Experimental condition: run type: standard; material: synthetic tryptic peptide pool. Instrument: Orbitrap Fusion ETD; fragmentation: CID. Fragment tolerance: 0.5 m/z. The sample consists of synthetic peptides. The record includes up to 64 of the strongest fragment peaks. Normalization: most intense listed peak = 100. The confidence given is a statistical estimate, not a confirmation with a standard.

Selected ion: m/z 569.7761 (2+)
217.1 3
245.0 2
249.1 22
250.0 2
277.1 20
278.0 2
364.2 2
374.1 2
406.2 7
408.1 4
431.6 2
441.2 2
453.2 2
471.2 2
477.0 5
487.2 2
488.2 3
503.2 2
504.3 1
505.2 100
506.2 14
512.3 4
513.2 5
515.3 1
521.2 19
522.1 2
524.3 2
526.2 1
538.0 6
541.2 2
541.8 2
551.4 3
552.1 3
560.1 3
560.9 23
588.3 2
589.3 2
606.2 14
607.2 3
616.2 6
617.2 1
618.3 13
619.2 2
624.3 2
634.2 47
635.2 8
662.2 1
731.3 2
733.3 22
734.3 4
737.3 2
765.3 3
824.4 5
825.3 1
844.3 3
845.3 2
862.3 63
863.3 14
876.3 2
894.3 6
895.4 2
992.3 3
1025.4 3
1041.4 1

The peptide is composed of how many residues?
9 residues.

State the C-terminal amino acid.
Residue: lysine (K).

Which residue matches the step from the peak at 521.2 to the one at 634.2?
Observed 113.0, residue mass 113.1, matched to leucine or isoleucine (L/I).

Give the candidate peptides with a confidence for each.
  LYEDIPNM[+15.9949]K | confident

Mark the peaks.
a2 at 249.1, b2 at 277.1, b3 at 406.2, y3 at 408.1, y4-H2O at 487.2, y4-NH3 at 488.2, b4-H2O at 503.2, y4 at 505.2, y4 iso1 at 506.2, y8++ at 513.2, b4 at 521.2, b4 iso1 at 522.1, precursor-H2O++ at 560.9, a5 at 606.2, b5-H2O at 616.2, b5-H2O iso1 at 617.2, y5 at 618.3, y5 iso1 at 619.2, b5 at 634.2, b5 iso1 at 635.2, b6 at 731.3, y6 at 733.3, y6 iso1 at 734.3, y7-H2O at 844.3, y7 at 862.3, y7 iso1 at 863.3, b8 at 992.3, y8 at 1025.4

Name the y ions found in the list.
y3, y4, y5, y6, y7 and y8.

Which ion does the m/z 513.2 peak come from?
Assignment for m/z 513.2: y8++, i.e. the last 8 residues (YEDIPNMK), charge 2+.

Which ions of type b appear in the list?
b2, b3, b4, b5, b6 and b8.

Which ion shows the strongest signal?
The peak at m/z 505.2 is assigned to y4, which represents the last 4 residues (PNMK), charge 1+.